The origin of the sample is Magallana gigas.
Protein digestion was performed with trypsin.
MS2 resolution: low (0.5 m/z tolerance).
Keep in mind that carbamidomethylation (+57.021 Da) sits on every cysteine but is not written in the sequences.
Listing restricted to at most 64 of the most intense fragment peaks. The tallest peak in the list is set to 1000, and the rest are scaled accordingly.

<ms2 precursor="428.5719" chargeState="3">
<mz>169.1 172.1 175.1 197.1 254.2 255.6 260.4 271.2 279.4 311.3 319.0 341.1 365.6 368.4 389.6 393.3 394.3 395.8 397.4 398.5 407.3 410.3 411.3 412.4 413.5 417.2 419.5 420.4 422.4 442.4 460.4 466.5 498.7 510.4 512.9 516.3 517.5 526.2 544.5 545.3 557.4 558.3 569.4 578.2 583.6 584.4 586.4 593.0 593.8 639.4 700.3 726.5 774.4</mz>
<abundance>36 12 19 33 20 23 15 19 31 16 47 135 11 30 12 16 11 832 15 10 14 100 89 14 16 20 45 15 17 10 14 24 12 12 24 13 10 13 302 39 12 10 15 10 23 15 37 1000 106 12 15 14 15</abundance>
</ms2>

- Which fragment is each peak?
  * 169.1 = a2
* 197.1 = b2
* 254.2 = b3
* 255.6 = y4^2
* 395.8 = y10^3
* 466.5 = y7^2
* 512.9 = b9^2
* 544.5 = y9^2
* 593.0 = y10^2

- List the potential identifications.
  VPGVYEELHLK - 99%

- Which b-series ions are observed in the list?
  b2, b3 and b9.

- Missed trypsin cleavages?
  None were missed.